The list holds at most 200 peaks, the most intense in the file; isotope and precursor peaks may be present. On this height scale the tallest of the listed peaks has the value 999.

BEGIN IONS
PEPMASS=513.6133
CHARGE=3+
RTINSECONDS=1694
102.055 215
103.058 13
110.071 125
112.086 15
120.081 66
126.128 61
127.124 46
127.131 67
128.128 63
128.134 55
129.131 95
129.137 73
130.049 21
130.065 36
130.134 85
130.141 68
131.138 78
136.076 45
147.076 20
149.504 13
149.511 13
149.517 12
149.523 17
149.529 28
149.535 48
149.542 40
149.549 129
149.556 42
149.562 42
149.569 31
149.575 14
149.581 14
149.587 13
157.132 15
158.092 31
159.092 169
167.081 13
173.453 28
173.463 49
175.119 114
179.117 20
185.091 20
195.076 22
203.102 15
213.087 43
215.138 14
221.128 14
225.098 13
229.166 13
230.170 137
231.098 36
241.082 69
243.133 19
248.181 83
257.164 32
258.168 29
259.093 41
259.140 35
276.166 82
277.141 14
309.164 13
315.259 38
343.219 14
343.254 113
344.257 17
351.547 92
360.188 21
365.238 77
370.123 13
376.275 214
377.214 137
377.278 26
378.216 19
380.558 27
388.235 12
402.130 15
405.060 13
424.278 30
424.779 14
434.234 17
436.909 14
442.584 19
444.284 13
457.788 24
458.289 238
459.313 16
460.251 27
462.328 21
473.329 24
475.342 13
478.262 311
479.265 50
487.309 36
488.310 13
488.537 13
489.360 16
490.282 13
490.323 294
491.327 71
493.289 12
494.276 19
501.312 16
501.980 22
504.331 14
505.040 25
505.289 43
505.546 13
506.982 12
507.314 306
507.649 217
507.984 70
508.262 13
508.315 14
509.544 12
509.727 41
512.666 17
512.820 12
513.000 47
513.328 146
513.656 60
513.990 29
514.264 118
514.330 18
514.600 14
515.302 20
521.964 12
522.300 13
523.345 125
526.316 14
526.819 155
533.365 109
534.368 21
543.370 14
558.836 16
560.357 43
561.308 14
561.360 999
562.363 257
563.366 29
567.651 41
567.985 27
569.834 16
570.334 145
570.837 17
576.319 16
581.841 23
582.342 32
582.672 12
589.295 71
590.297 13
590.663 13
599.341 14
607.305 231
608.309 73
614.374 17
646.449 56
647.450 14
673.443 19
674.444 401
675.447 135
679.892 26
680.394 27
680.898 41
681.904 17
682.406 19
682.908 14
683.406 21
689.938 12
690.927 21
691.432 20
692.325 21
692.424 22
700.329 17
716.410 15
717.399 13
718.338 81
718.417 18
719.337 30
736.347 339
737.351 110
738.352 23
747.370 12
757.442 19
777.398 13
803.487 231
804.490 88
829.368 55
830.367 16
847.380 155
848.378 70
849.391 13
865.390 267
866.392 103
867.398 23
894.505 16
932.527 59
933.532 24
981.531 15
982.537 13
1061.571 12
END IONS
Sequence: (tmt)-LFAIEEETTTR, probability 99%
Mods: a TMT 6/10/11-plex tag on the N-terminus | Formula: C65[13C]4H112N15[15N]O23 | Protein: Serine/threonine-protein kinase TBK1 (TBK1, Q9UHD2) | Position in protein: 70-80 | Measured neutral mass: 1537.818 Da | Residues the ladder does not order: none
Peak identities: imm E (102.055), imm E M+1 (103.058), imm R-NH3 (112.086), imm F (120.081), reporter ion (126.128), reporter ion (127.124), reporter ion (127.131), reporter ion (128.128), reporter ion (128.134), reporter ion (129.131), reporter ion (129.137), reporter ion (130.134), reporter ion (130.141), reporter ion (131.138), y1-NH3 (158.092), y1 (175.119), int TT-H2O (185.091), int TT (203.102), int ET-H2O (213.087), int IE-CO (215.138), intact tag (230.170), int ET (231.098), int EE-H2O (241.082), int IE (243.133), int EE (259.093), y2-NH3 (259.140), y2 (276.166), a1 (315.259), b1 (343.254), b1 M+1 (344.257), y3-NH3 (360.188), y3 (377.214), y3 M+1 (378.216), y4-H2O (460.251), a2 (462.328), y4 (478.262), y4 M+1 (479.265), b2 (490.323), b2 M+1 (491.327), a3 (533.365), a3 M+1 (534.368), b3 (561.360), b3 M+1 (562.363), b3 M+2 (563.366), y5-H2O (589.295), y5-H2O M+1 (590.297), y5 (607.305), y5 M+1 (608.309), a4 (646.449), a4 M+1 (647.450), b4 (674.444), b4 M+1 (675.447), y6-H2O (718.338), y6-H2O M+1 (719.337), y6 (736.347), y6 M+1 (737.351), y6 M+2 (738.352), b5 (803.487), b5 M+1 (804.490), y7-H2O (847.380), y7-H2O M+1 (848.378), y7 (865.390), y7 M+1 (866.392), y7 M+2 (867.398), b6 (932.527), b6 M+1 (933.532), b7 (1061.571)

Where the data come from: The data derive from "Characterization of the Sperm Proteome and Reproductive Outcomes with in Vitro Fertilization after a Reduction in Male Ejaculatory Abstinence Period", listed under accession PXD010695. The sample was prepared from Homo sapiens. The sample: material: sperm from semen; clinical group: normal. Protease for the digest: trypsin. For these measurements the instrument was Orbitrap Fusion and fragmentation was done by HCD.